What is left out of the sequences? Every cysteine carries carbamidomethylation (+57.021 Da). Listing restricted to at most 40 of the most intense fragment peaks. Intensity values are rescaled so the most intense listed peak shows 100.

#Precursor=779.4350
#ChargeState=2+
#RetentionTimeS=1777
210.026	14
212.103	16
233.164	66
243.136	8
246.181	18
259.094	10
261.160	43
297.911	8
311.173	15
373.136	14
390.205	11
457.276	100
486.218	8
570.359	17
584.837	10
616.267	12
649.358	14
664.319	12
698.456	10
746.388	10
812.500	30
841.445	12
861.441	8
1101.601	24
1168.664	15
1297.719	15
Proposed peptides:
  FLEENINKLPNVK [99%]
Formula: C71H116N18O21
Monoisotopic mass: 1556.8562 Da
Share of listed intensity explained: 88%
Bonds covered: 7 of 12
Precursor neutral mass: 1556.855 Da
Residues whose order the peaks leave open: F1-L2, E4-I6, P10-N11, V12-K13
Ions assigned:
m/z 212.103: internal PN
m/z 233.164: a2
m/z 243.136: internal LE
m/z 246.181: y2
m/z 259.094: internal EE
m/z 261.160: b2
m/z 311.173: internal PNV
m/z 373.136: internal EEN
m/z 390.205: b3
m/z 457.276: y4
m/z 486.218: internal LEEN
m/z 570.359: y5
m/z 584.837: y10(2+)
m/z 616.267: b5-17
m/z 649.358: y11(2+)
m/z 698.456: y6
m/z 812.500: y7
m/z 1101.601: b9
m/z 1168.664: y10
m/z 1297.719: y11

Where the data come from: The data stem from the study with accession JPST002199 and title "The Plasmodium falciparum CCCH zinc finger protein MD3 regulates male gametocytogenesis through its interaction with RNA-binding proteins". Digestion of the proteins employed trypsin. MS/MS fragmentation: HCD.